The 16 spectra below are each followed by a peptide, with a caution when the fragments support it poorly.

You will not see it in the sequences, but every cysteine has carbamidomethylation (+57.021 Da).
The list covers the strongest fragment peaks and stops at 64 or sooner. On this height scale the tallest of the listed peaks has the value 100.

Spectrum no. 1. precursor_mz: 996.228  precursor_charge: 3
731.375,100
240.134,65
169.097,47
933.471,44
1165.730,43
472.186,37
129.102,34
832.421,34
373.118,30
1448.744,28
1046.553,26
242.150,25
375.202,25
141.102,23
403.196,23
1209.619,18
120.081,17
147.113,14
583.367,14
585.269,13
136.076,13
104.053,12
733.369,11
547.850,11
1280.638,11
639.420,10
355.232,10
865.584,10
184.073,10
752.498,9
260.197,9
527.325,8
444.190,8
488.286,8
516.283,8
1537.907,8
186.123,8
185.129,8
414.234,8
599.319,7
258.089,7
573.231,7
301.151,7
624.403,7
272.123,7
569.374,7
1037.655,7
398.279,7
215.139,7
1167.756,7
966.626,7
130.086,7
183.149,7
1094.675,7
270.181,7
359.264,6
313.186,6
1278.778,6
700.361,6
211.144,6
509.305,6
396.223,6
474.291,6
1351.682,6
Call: KLGVLQLLTAGAIAGMPAAYLTTPCDVIK selected as M+1 - 0.99
Modified residues: only the fixed ones
Molecular formula: C135H229N33O38S2
Explained intensity: 82%
Observed mass: 2985.662 Da (M+1 peak)
Assignments: 147.113 = y1+, 260.197 = y2+, 359.264 = y3+, 474.291 = y4+, 731.375 = y6+, 832.421 = y7+, 933.471 = y8+, 1046.553 = y9+, 1209.619 = y10+, 1280.638 = y11+, 1351.682 = y12+, 1448.744 = y13+, 398.279 = b4+, 639.420 = b6+, 752.498 = b7+, 865.584 = b8+, 966.626 = b9+, 1037.655 = b10+, 1094.675 = b11+, 547.850 = b11++, 1165.730 = b12+, 583.367 = b12++, 1537.907 = b16+, 129.102 = y1-H2O+, 130.086 = y1-NH3+, 141.102 = b3-H2O++, 169.097 = internal PA, 185.129 = internal AI, 215.139 = internal LT, 240.134 = internal PAA, 242.150 = internal LQ, 258.089 = internal PC, 270.181 = internal LGV, 301.151 = internal TAGA, 313.186 = internal AGAI, 355.232 = internal LQL, 373.118 = internal PCD, 403.196 = internal PAAY, 472.186 = internal PCDV, 516.283 = internal PAAYL, 585.269 = internal PCDVI, 104.053 = imm(M), 136.076 = imm(Y)

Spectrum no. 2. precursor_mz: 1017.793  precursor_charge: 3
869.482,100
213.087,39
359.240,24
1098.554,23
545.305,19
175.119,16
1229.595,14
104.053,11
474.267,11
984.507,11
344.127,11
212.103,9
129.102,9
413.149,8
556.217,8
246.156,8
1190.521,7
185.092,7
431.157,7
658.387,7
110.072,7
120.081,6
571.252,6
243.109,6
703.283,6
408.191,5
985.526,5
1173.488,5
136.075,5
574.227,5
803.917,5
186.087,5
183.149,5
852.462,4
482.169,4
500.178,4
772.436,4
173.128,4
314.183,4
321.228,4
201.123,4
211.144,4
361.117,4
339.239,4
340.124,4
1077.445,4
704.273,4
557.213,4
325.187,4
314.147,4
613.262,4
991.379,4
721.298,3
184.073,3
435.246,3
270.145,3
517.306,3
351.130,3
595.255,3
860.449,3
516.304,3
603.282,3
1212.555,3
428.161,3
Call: EMANQFQGGGGLPDMSSLMNDPNIADLAR selected as M+2 - 0.95
Modified residues: none
Molecular formula: C126H201N37O45S3
Explained intensity: 77%
Observed mass: 3050.357 Da (M+2 peak)
Assignments: 175.119 = y1+, 246.156 = y2+, 359.240 = y3+, 474.267 = y4+, 545.305 = y5+, 658.387 = y6+, 772.436 = y7+, 869.482 = y8+, 435.246 = y8++, 984.507 = y9+, 1098.554 = y10+, 1229.595 = y11+, 574.227 = b5+, 721.298 = b6+, 1077.445 = b11+, 1190.521 = b12+, 852.462 = y8-NH3+, 428.161 = b4-H2O+, 556.217 = b5-H2O+, 703.283 = b6-H2O+, 704.273 = b6-NH3+, 173.128 = internal SL-CO, 183.149 = internal LP-CO, 185.092 = internal PD-CO, 186.087 = internal AN, 201.123 = internal SL, 211.144 = internal LP, 212.103 = internal PN, 213.087 = internal PD, 243.109 = internal NQ, 314.147 = internal ANQ, 325.187 = internal PNI, 344.127 = internal PDM, 361.117 = internal MND, 431.157 = internal PDMS, 104.053 = imm(M), 120.081 = imm(F)

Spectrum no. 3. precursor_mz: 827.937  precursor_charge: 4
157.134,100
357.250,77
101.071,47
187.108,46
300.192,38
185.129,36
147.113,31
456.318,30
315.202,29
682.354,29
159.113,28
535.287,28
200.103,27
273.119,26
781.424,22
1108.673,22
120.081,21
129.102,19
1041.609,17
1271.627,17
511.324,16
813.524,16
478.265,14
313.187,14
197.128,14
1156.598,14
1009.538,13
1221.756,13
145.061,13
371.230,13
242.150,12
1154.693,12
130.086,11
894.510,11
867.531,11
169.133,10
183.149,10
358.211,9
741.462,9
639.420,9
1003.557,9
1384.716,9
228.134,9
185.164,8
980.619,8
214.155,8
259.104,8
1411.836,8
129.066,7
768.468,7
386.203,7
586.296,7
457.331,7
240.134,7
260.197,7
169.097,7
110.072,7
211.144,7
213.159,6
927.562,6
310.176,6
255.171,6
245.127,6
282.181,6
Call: AISGNFLFNHLEDDQSAQVLGALVEKPVPAK selected as M+1 - 0.45; AISGN[Deamidated]FLFNHLEDDQSAQVLGALVEKPVPAK - 0.15; AISGNFLFN[Deamidated]HLEDDQSAQVLGALVEKPVPAK - 0.15
Either deamidation, or the instrument picked a heavier isotope.
Observed mass: 3307.719 Da (M+1 peak)
Assignments (first sequence): 147.113 = y1+, 315.202 = y3+, 511.324 = y5+, 639.420 = y6+, 768.468 = y7+, 867.531 = y8+, 980.619 = y9+, 1108.673 = y11+, 1221.756 = y12+, 185.129 = b2+, 129.102 = y1-H2O+, 130.086 = y1-NH3+, 157.134 = a2+, 242.150 = internal LGA, 259.104 = internal SGN, 386.203 = internal SAQV, 101.071 = imm(Q), 110.072 = imm(H), 120.081 = imm(F)

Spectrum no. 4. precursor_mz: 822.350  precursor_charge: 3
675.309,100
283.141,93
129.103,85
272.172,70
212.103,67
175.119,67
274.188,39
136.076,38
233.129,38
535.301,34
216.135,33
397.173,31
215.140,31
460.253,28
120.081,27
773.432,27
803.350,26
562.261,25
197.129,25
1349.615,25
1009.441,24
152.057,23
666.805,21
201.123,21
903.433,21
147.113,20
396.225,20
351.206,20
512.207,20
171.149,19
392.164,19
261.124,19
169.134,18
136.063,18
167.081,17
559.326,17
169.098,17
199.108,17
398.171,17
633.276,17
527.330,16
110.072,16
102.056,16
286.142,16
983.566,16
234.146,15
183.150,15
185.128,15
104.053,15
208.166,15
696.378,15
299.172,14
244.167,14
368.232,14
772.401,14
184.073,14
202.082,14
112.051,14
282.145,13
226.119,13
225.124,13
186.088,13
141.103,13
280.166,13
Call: NDPNAIMPYPES[Phospho]NDEHVGEVR selected as M+2 - 0.60
Observed mass: 2464.028 Da (M+2 peak)
Assignments: 175.119 = y1+, 274.188 = y2+, 460.253 = y4+, 559.326 = y5+, 280.166 = y5++, 696.378 = y6+, 512.207 = b5+, 562.261 = y10-H3PO4++, 1349.615 = y12-H3PO4+, 675.309 = y12-H3PO4++, 202.082 = a2+, 283.141 = internal PNA, 286.142 = internal VGE, 299.172 = internal NAI, 392.164 = internal MPY, 396.225 = internal PNAI, 398.171 = internal DPNA, 102.056 = imm(E), 104.053 = imm(M), 110.072 = imm(H), 136.076 = imm(Y)

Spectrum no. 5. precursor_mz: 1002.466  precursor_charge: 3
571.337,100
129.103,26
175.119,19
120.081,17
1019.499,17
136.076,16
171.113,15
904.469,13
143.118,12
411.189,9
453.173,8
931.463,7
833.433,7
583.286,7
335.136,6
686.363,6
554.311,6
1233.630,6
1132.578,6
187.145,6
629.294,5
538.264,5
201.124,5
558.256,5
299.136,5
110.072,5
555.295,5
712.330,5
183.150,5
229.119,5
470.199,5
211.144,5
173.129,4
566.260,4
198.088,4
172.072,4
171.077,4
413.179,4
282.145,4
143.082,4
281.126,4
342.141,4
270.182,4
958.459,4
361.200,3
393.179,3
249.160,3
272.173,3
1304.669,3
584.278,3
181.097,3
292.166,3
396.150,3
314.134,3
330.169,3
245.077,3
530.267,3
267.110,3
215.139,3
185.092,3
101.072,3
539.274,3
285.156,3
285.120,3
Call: AGS[Phospho]TNGINGYKPPSEFATLDAFDPLWR selected as M+1 - 0.55; AGS[Phospho]TNGIN[Deamidated]GYKPPSEFATLDAFDPLWR - 0.25; AGST[Phospho]NGINGYKPPSEFATLDAFDPLWR selected as M+1 - 0.15
Observed mass: 3004.376 Da (M+1 peak)
Assignments (first sequence): 175.119 = y1+, 361.200 = y2+, 571.337 = y4+, 686.363 = y5+, 833.433 = y6+, 904.469 = y7+, 1019.499 = y8+, 1132.578 = y9+, 1233.630 = y10+, 1304.669 = y11+, 931.463 = y16++, 554.311 = y4-NH3+, 198.088 = b3-H3PO4+, 299.136 = b4-H3PO4+, 413.179 = b5-H3PO4+, 470.199 = b6-H3PO4+, 583.286 = b7-H3PO4+, 101.072 = a2+, 143.118 = internal GI-CO, 171.113 = internal GI, 172.072 = internal NG, 183.150 = internal PL-CO, 185.092 = internal PS, 187.145 = internal TL-CO, 201.124 = internal LD-CO, 211.144 = internal PL, 215.139 = internal TL, 229.119 = internal LD, 282.145 = internal PPS, 285.156 = internal NGI, 292.166 = internal YK, 314.134 = internal PSE, 330.169 = internal TLD, 335.136 = internal NGY, 411.189 = internal PPSE, 558.256 = internal PPSEF, 629.294 = internal PPSEFA, 120.081 = imm(F), 136.076 = imm(Y)

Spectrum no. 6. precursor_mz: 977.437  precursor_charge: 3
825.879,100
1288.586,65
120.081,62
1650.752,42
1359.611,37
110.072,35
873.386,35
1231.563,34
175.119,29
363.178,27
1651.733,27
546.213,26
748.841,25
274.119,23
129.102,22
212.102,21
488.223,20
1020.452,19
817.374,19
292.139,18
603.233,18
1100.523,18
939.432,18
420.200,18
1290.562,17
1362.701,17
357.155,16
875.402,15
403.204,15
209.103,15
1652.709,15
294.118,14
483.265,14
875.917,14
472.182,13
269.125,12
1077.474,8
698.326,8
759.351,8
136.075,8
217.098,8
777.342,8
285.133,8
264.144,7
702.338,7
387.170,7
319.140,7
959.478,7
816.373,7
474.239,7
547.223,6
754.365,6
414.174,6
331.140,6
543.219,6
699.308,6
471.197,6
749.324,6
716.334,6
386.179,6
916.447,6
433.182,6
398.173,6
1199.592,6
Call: GGFGGGMGPNGYGAVPGHAGPGGFGGGPMAGGGGR selected as M+1 - 0.50; GGFGGGMGPN[Deamidated]GYGAVPGHAGPGGFGGGPMAGGGGR - 0.45
Either deamidation, or the instrument picked a heavier isotope.
Observed mass: 2929.289 Da (M+1 peak)
Assignments (first sequence): 175.119 = y1+, 403.204 = y5+, 474.239 = y6+, 702.338 = y8+, 759.351 = y9+, 816.373 = y10+, 873.386 = y11+, 1020.452 = y12+, 1077.474 = y13+, 1231.563 = y15+, 1288.586 = y16+, 1359.611 = y17+, 748.841 = y18++, 777.342 = y19++, 1650.752 = y20+, 825.879 = y20++, 875.402 = y21++, 939.432 = y23++, 319.140 = b4+, 433.182 = b6+, 386.179 = y5-NH3+, 817.374 = y20-NH3++, 546.213 = b7-H2O+, 603.233 = b8-H2O+, 209.103 = internal HA, 212.102 = internal PN, 269.125 = internal GPN, 292.139 = internal PGH, 357.155 = internal GPMA, 363.178 = internal PGHA, 420.200 = internal PGHAG, 471.197 = internal PMAGGG, 110.072 = imm(H), 120.081 = imm(F), 136.075 = imm(Y)

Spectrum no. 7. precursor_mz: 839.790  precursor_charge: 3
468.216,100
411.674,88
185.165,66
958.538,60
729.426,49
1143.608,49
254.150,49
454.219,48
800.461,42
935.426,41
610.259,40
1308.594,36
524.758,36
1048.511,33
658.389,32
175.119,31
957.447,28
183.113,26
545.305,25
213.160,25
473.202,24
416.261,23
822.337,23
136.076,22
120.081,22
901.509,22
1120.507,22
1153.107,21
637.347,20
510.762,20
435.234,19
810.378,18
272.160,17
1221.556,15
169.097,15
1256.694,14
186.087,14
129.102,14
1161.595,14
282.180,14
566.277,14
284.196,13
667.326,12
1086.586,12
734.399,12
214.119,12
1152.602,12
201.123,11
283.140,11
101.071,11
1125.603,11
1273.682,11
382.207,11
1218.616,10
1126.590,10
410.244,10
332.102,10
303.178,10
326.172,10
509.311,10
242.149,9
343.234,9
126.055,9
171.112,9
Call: LVPPYDHPDIILGQGTAALELQR selected as M+1 - 0.99
Modified residues: none
Molecular formula: C114H182N30O34
Explained intensity: 41%
Observed mass: 2516.348 Da (M+1 peak)
Assignments: 175.119 = y1+, 303.178 = y2+, 416.261 = y3+, 545.305 = y4+, 658.389 = y5+, 729.426 = y6+, 800.461 = y7+, 901.509 = y8+, 958.538 = y9+, 1086.586 = y10+, 1143.608 = y11+, 1256.694 = y12+, 1152.602 = y21++, 213.160 = b2+, 1125.603 = y11-H2O+, 1126.590 = y11-NH3+, 185.165 = a2+, 284.196 = internal ILG, 326.172 = internal PDI, 473.202 = internal PPYD, 610.259 = internal PPYDH, 101.071 = imm(Q), 136.076 = imm(Y), 1153.107 = y21++ 13C

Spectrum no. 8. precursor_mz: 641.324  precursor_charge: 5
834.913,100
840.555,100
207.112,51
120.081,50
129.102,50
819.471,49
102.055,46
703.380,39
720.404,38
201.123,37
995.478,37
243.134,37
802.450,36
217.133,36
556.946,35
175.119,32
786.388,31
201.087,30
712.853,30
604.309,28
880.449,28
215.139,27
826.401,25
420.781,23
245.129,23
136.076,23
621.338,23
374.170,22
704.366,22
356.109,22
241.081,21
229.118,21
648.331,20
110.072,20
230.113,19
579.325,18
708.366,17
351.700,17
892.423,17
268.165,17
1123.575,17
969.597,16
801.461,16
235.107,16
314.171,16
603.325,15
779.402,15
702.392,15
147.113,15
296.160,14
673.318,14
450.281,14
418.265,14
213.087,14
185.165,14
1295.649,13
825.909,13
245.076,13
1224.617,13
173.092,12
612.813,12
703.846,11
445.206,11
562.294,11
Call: QLLHEVVIEEDLDPFEATKDTAEEFKR selected as M+1 - 0.99
Modified residues: none
Molecular formula: C142H221N35O49
Explained intensity: 72%
Observed mass: 3201.584 Da (M+1 peak)
Assignments: 175.119 = y1+, 450.281 = y3+, 579.325 = y4+, 708.366 = y5+, 779.402 = y6+, 880.449 = y7+, 995.478 = y8+, 1123.575 = y9+, 562.294 = y9++, 1224.617 = y10+, 612.813 = y10++, 1295.649 = y11+, 648.331 = y11++, 712.853 = y12++, 786.388 = y13++, 834.913 = y14++, 556.946 = y14+++, 892.423 = y15++, 621.338 = b5+, 720.404 = b6+, 819.471 = b7+, 217.133 = y3-NH3++, 703.846 = y12-H2O++, 825.909 = y14-H2O++, 826.401 = y14-NH3++, 603.325 = b5-H2O+, 604.309 = b5-NH3+, 702.392 = b6-H2O+, 703.380 = b6-NH3+, 351.700 = b6-H2O++, 801.461 = b7-H2O+, 802.450 = b7-NH3+, 173.092 = internal AT, 201.087 = internal EA, 201.123 = internal EV-CO, 213.087 = internal DP, 215.139 = internal IE-CO, 229.118 = internal EV, 243.134 = internal IE, 245.076 = internal ED, 245.129 = internal PF, 374.170 = internal PFE, 445.206 = internal PFEA, 102.055 = imm(E), 110.072 = imm(H), 120.081 = imm(F)

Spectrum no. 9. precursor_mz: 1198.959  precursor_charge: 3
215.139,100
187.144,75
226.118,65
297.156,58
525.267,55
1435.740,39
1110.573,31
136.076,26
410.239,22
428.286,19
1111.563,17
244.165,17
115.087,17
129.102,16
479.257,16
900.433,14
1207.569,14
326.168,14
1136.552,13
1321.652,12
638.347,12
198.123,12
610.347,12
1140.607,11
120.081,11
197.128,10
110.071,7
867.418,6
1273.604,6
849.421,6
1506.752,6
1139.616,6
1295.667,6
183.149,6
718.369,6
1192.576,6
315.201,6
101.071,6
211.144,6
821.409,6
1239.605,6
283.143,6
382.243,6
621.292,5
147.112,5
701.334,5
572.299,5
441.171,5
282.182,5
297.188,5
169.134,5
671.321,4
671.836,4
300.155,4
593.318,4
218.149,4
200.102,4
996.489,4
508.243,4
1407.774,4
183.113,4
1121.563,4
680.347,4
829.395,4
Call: TLVPQALDIPEVSAHTVSVEAPVEPIAQEEQAPK selected as M+2 - 0.85
Modified residues: none
Molecular formula: C159H258N40O54
Explained intensity: 60%
Observed mass: 3593.855 Da (M+2 peak)
Assignments: 147.112 = y1+, 244.165 = y2+, 315.201 = y3+, 572.299 = y5+, 701.334 = y6+, 829.395 = y7+, 900.433 = y8+, 1110.573 = y10+, 1239.605 = y11+, 1435.740 = y13+, 718.369 = y13++, 1506.752 = y14+, 1321.652 = y25++, 215.139 = b2+, 610.347 = b6+, 129.102 = y1-H2O+, 297.188 = y3-H2O+, 996.489 = y9-NH3+, 197.128 = b2-H2O+, 593.318 = b6-NH3+, 187.144 = a2+, 183.149 = internal IP-CO, 198.123 = internal PQ-CO, 200.102 = internal QA, 211.144 = internal IP, 226.118 = internal PQ, 300.155 = internal ALD, 326.168 = internal DIP, 410.239 = internal PQAL, 621.292 = internal PEVSAH, 638.347 = internal PQALDI, 101.071 = imm(Q), 110.071 = imm(H)

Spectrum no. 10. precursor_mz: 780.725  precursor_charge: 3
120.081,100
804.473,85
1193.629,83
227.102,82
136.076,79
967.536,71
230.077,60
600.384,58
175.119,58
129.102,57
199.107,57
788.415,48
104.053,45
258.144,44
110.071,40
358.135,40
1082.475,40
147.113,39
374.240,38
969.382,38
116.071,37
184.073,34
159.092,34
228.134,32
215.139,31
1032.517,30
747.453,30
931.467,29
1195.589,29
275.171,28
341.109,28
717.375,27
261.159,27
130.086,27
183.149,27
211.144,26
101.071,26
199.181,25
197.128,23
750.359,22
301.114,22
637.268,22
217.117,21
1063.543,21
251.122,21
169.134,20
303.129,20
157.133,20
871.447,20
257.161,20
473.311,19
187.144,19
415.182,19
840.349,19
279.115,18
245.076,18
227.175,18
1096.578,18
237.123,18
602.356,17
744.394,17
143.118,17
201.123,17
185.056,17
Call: DNAGISN[Deamidated]TISATPEYGFGALLAR selected as M+1 - 0.45; DNAGISNTISATPEYGFGALLAR selected as M+2 - 0.40
Either deamidation, or the instrument picked a heavier isotope.
Observed mass: 2339.153 Da (M+1 peak)
Assignments (first sequence): 175.119 = y1+, 600.384 = y6+, 747.453 = y7+, 804.473 = y8+, 967.536 = y9+, 1096.578 = y10+, 1193.629 = y11+, 230.077 = b2+, 301.114 = b3+, 358.135 = b4+, 341.109 = b4-NH3+, 258.144 = internal GIS, 120.081 = imm(F), 136.076 = imm(Y)

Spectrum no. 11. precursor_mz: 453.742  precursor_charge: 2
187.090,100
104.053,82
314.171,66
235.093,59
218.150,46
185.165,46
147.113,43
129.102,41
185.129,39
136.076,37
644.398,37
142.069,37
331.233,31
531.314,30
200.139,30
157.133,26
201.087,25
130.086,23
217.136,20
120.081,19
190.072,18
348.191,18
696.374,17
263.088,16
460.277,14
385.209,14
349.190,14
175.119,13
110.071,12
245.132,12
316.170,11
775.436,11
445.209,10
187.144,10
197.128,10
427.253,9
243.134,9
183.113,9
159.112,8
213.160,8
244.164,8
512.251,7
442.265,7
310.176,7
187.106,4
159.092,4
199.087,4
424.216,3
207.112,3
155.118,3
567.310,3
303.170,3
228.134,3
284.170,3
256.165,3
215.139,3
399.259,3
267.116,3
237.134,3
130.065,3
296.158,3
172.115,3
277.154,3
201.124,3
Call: MMIAELAK - 0.99
Modified residues: none
Molecular formula: C39H71N9O11S2
Explained intensity: 50%
Observed mass: 905.469 Da
Assignments: 147.113 = y1+, 218.150 = y2+, 331.233 = y3+, 460.277 = y4+, 531.314 = y5+, 644.398 = y6+, 775.436 = y7+, 263.088 = b2+, 129.102 = y1-H2O+, 130.086 = y1-NH3+, 200.139 = y2-H2O+, 201.124 = y2-NH3+, 442.265 = y4-H2O+, 235.093 = a2+, 296.158 = internal IAE-H2O, 314.171 = internal IAE, 316.170 = internal MIA, 385.209 = internal AELA, 427.253 = internal IAEL, 445.209 = internal MIAE, 104.053 = imm(M)

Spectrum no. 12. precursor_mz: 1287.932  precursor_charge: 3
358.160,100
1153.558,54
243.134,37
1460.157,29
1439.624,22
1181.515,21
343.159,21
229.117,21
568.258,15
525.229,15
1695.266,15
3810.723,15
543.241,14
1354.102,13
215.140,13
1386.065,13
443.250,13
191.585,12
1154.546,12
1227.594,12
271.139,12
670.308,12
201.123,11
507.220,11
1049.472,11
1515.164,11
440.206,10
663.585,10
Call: IEDLNASAQAAAAQQLASQSAEHDHAGHTHEHEEAGK selected as M+2 - 0.55
Observed mass: 3860.774 Da (M+2 peak)
Assignments: 670.308 = y6+, 1439.624 = y13+, 1695.266 = y33++, 243.134 = b2+, 358.160 = b3+, 1153.558 = b23++, 1515.164 = y29-NH3++, 568.258 = b5-NH3+, 215.140 = a2+, 201.123 = internal DL-CO, 229.117 = internal DL, 271.139 = internal AQA, 343.159 = internal DLN

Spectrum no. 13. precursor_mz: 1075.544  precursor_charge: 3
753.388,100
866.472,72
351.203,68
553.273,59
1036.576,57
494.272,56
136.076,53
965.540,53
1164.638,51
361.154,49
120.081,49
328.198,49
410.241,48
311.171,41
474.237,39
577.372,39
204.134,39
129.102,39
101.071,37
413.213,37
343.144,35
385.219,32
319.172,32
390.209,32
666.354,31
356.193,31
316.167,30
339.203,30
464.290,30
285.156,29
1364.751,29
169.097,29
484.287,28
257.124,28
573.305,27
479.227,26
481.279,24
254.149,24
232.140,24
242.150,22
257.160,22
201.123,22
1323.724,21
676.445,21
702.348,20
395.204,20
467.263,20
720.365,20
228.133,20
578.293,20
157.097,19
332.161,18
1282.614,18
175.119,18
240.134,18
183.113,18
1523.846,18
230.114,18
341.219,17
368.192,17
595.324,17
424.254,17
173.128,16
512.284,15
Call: MTQIVFETFNAPAFYVSIQAVLSLYASGR selected as M+1 - 0.75; MTQIVFETFN[Deamidated]APAFYVSIQAVLSLYASGR - 0.15
Either deamidation, or the instrument picked a heavier isotope.
Observed mass: 3223.610 Da (M+1 peak)
Assignments (first sequence): 175.119 = y1+, 232.140 = y2+, 319.172 = y3+, 390.209 = y4+, 553.273 = y5+, 666.354 = y6+, 753.388 = y7+, 866.472 = y8+, 965.540 = y9+, 1036.576 = y10+, 1164.638 = y11+, 1364.751 = y13+, 361.154 = b3+, 474.237 = b4+, 573.305 = b5+, 1282.614 = b11+, 368.192 = y7-H2O++, 343.144 = b3-H2O+, 169.097 = internal AP, 173.128 = internal SI-CO, 183.113 = internal SI-H2O, 201.123 = internal SI, 230.114 = internal TQ, 240.134 = internal APA, 242.150 = internal QI, 316.167 = internal PAF, 341.219 = internal QIV, 479.227 = internal PAFY, 578.293 = internal PAFYV, 101.071 = imm(Q), 120.081 = imm(F), 136.076 = imm(Y)

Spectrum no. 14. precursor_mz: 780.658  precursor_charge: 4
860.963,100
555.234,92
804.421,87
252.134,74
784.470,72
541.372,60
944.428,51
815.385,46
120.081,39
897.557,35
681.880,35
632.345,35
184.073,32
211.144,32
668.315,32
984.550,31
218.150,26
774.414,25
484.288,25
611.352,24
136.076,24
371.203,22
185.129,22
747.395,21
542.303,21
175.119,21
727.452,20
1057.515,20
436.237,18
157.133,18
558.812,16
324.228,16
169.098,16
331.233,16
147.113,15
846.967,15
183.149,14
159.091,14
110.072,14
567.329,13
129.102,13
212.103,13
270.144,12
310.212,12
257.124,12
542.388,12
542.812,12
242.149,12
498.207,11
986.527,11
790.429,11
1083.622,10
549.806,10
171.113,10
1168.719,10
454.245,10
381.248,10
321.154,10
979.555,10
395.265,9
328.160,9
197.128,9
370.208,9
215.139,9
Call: RVDIPPTISHFVMNLPATAIEFLGCYR selected as M+2 - 0.99
Modified residues: only the fixed ones
Molecular formula: C142H221N37O38S2
Explained intensity: 61%
Observed mass: 3118.603 Da (M+2 peak)
Assignments: 175.119 = y1+, 498.207 = y3+, 555.234 = y4+, 668.315 = y5+, 815.385 = y6+, 944.428 = y7+, 1057.515 = y8+, 371.203 = b3+, 484.288 = b4+, 979.555 = b9+, 558.812 = b10++, 632.345 = b11++, 681.880 = b12++, 747.395 = b13++, 804.421 = b14++, 860.963 = b15++, 321.154 = y2-NH3+, 120.081 = b2-NH3++, 549.806 = b10-H2O++, 986.527 = b18-H2O++, 157.133 = internal AI-CO, 169.098 = internal PA, 171.113 = internal LG, 183.149 = internal IP-CO, 185.129 = internal AI, 197.128 = internal TI-H2O, 211.144 = internal IP, 215.139 = internal TI, 252.134 = internal PAT-H2O, 270.144 = internal PAT, 110.072 = imm(H), 136.076 = imm(Y)

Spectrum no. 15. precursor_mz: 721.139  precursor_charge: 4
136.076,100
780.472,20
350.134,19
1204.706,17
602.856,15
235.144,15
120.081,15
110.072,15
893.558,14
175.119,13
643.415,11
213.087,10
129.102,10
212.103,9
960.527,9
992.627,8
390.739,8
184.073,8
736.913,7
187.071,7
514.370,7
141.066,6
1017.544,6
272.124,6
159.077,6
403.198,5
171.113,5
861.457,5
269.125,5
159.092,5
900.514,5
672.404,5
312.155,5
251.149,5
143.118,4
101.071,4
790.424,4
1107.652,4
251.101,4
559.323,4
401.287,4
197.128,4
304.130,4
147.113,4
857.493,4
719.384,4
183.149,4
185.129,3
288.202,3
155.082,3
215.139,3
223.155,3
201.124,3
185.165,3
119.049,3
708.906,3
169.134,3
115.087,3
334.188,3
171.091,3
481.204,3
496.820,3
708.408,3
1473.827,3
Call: ADYVGNTPVHLAAVGPNPDVLHELLIR selected as M+1 - 0.85; ADYVGN[Deamidated]TPVHLAAVGPNPDVLHELLIR - 0.15
Either deamidation, or the instrument picked a heavier isotope.
Modified residues: none
Molecular formula: C130H206N36O38
Explained intensity: 70%
Observed mass: 2880.527 Da (M+1 peak)
Assignments (first sequence): 175.119 = y1+, 288.202 = y2+, 401.287 = y3+, 514.370 = y4+, 643.415 = y5+, 780.472 = y6+, 390.739 = y6++, 893.558 = y7+, 992.627 = y8+, 496.820 = y8++, 1107.652 = y9+, 1204.706 = y10+, 602.856 = y10++, 708.408 = y12++, 736.913 = y13++, 857.493 = y16++, 187.071 = b2+, 350.134 = b3+, 159.077 = a2+, 143.118 = internal AV-CO, 155.082 = internal GP, 169.134 = internal PV-CO, 171.113 = internal AV, 185.129 = internal LA, 197.128 = internal PV, 212.103 = internal PN, 213.087 = internal PD, 223.155 = internal HL-CO, 251.149 = internal HL, 269.125 = internal GPN, 312.155 = internal PDV, 334.188 = internal PVH, 110.072 = imm(H), 136.076 = imm(Y), 708.906 = y12++ 13C

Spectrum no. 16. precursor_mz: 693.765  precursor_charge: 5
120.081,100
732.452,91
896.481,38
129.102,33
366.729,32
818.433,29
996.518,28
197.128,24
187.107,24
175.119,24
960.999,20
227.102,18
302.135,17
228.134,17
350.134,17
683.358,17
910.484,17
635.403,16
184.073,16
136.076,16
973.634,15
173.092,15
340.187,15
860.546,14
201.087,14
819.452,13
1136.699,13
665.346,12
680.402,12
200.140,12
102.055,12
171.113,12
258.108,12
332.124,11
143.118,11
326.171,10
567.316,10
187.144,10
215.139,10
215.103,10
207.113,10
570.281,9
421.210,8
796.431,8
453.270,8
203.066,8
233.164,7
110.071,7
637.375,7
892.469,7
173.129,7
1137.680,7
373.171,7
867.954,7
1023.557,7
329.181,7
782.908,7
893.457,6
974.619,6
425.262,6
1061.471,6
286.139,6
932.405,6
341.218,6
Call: LTEPEILNIFSDVAEGVACMHYLKPPLLHR selected as M+2 - 0.98
Modified residues: only the fixed ones
Molecular formula: C157H248N40O44S2
Explained intensity: 87%
Observed mass: 3463.789 Da (M+2 peak)
Assignments: 175.119 = y1+, 425.262 = y3+, 635.403 = y5+, 732.452 = y6+, 366.729 = y6++, 860.546 = y7+, 973.634 = y8+, 1136.699 = y9+, 637.375 = y10++, 782.908 = y12++, 818.433 = y13++, 867.954 = y14++, 896.481 = y15++, 960.999 = y16++, 996.518 = y17++, 215.139 = b2+, 570.281 = b5+, 683.358 = b6+, 796.431 = b7+, 910.484 = b8+, 1023.557 = b9+, 197.128 = b2-H2O+, 326.171 = b3-H2O+, 665.346 = b6-H2O+, 892.469 = b8-H2O+, 893.457 = b8-NH3+, 187.144 = a2+, 143.118 = internal VA-CO, 171.113 = internal VA, 173.092 = internal AE-CO, 187.107 = internal DV-CO, 200.140 = internal LN-CO, 201.087 = internal AE, 203.066 = internal SD, 215.103 = internal DV, 227.102 = internal EP, 228.134 = internal LN, 258.108 = internal AEG, 286.139 = internal DVA, 302.135 = internal SDV, 332.124 = internal FSD-H2O, 340.187 = internal PEI, 341.218 = internal ILN, 350.134 = internal FSD, 373.171 = internal SDVA, 453.270 = internal PEIL, 567.316 = internal PEILN, 680.402 = internal PEILNI, 102.055 = imm(E), 110.071 = imm(H), 120.081 = imm(F), 136.076 = imm(Y)

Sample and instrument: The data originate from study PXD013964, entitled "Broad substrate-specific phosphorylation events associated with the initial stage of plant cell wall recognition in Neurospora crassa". Source organism: Neurospora crassa. Digestion protease: trypsin. Acquisition was done on Q Exactive.